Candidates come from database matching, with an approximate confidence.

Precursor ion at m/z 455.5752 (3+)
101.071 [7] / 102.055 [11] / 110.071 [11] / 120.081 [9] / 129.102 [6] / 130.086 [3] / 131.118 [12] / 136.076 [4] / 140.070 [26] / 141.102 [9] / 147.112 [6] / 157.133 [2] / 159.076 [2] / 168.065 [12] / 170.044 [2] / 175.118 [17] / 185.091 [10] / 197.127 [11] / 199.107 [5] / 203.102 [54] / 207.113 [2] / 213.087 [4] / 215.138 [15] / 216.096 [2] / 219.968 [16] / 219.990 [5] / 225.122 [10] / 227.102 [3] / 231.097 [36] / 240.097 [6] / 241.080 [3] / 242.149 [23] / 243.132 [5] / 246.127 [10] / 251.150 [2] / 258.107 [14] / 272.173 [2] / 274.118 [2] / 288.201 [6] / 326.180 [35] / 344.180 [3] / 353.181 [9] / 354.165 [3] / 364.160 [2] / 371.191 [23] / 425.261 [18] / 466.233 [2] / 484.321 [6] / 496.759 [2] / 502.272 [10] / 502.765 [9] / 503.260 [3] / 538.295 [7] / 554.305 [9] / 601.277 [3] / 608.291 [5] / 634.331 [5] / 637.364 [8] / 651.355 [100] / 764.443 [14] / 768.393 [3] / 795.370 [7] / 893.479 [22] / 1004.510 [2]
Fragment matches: 175.118 [y1+] | 288.201 [y2+] | 425.261 [y3+] | 554.305 [y4+] | 651.355 [y5+] | 326.180 [y5++] | 764.443 [y6+] | 893.479 [y7+] | 231.097 [b2+] | 344.180 [b3+] | 601.277 [b5+] | 634.331 [y5-NH3+] | 1004.510 [y8-NH3+] | 502.272 [y8-H2O++] | 213.087 [b2-H2O+] | 203.102 [a2+] | 199.107 [int PE-CO] | 215.138 [int EL-CO] | 225.122 [int EL-H2O] | 227.102 [int PE] | 240.097 [int QE-H2O] | 242.149 [int LQ] | 243.132 [int EL] | 251.150 [int HL] | 258.107 [int QE] | 353.181 [int ELQ-H2O] | 364.160 [int PEH] | 371.191 [int ELQ] | 101.071 [immonium Q] | 102.055 [immonium E] | 110.071 [immonium H]
ID: TELQEIPEHLR 99%
Mods: none; Calculated mass: 1363.7096 Da; Residues the ladder does not order: T1-E2

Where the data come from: Sample species: Drosophila melanogaster. Proteolysis: trypsin. The measurements used Q Exactive HF as the mass spectrometer and HCD for fragmentation.